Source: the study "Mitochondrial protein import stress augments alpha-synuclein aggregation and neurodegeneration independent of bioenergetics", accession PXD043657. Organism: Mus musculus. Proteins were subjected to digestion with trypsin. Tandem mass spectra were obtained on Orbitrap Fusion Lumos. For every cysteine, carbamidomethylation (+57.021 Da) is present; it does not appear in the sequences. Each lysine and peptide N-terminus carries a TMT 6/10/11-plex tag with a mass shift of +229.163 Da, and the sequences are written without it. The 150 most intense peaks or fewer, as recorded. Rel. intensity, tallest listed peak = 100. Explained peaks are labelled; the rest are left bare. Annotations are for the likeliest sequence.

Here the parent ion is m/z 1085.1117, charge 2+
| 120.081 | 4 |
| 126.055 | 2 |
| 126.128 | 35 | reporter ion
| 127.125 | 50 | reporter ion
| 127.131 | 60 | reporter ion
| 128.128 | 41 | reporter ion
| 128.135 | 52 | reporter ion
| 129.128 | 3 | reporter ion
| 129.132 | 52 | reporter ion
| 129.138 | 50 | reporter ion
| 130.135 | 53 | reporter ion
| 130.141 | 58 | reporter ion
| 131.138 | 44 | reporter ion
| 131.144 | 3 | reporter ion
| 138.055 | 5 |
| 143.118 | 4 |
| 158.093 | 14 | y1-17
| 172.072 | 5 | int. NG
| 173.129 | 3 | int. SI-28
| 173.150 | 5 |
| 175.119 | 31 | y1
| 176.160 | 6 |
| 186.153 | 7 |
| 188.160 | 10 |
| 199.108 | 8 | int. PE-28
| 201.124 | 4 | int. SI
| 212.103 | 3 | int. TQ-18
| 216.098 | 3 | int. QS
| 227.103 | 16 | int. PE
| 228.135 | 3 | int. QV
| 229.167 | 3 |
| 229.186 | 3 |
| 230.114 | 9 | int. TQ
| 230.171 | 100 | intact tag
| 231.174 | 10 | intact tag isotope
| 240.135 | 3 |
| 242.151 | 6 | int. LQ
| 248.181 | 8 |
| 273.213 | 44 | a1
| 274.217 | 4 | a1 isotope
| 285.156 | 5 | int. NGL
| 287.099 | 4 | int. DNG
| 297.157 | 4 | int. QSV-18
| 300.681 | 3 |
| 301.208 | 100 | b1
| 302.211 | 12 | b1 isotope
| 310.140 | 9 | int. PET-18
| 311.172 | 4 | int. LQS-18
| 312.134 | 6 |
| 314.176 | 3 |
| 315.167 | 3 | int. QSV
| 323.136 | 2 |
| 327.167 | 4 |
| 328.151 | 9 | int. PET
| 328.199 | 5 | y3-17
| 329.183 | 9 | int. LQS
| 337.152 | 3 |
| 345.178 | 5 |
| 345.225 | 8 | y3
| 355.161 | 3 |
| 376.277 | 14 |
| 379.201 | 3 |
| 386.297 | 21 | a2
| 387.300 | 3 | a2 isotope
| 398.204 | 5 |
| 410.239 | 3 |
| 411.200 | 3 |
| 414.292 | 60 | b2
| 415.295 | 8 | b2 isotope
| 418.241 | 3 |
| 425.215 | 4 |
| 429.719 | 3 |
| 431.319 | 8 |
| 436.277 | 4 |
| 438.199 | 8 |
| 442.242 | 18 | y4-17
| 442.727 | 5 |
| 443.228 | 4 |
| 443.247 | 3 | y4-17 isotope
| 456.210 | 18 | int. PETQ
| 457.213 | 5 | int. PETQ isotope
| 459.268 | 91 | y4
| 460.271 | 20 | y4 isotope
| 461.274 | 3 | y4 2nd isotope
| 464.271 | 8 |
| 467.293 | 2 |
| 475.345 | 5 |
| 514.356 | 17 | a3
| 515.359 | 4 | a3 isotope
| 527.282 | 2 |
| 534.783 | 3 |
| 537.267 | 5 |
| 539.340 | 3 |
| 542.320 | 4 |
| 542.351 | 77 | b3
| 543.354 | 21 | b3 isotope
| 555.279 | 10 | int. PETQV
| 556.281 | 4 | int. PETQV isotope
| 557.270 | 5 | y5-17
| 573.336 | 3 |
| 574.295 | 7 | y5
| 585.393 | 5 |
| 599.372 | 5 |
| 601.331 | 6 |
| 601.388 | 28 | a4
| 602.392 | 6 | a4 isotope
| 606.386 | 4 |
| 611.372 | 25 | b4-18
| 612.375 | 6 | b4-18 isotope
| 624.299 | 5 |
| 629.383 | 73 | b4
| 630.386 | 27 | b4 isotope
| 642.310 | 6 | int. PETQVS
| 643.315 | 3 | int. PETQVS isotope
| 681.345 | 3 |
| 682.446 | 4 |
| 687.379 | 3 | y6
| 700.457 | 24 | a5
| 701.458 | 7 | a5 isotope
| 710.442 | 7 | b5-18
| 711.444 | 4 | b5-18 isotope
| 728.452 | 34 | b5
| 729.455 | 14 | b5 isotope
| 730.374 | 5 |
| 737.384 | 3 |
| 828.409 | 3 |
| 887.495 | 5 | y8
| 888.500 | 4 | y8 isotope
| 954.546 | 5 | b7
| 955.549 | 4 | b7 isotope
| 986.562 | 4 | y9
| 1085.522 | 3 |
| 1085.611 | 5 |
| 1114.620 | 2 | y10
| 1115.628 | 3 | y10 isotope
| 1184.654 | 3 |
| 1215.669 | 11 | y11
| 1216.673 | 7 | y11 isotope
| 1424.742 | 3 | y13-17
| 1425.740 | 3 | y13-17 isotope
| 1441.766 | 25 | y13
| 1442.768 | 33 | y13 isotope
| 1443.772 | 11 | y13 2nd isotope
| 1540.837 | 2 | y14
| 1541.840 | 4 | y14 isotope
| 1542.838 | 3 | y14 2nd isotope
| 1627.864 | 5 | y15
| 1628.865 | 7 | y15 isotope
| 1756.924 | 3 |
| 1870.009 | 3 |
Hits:
#1 ALQSVPETQVSILDNGLR [near certain]
PTMs: only the fixed ones
Elemental formula: C91[13C]4H162N25[15N]O31
Calculated monoisotopic mass: 2168.2004 Da
Cleavages seen: 14 of 17
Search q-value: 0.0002
Protein match: Cytochrome b-c1 complex subunit 1, mitochondrial (Uqcrc1, Q9CZ13)
Protein positions: 41-58
Order taken from the database: P6-E7, S11-I12, G16-L17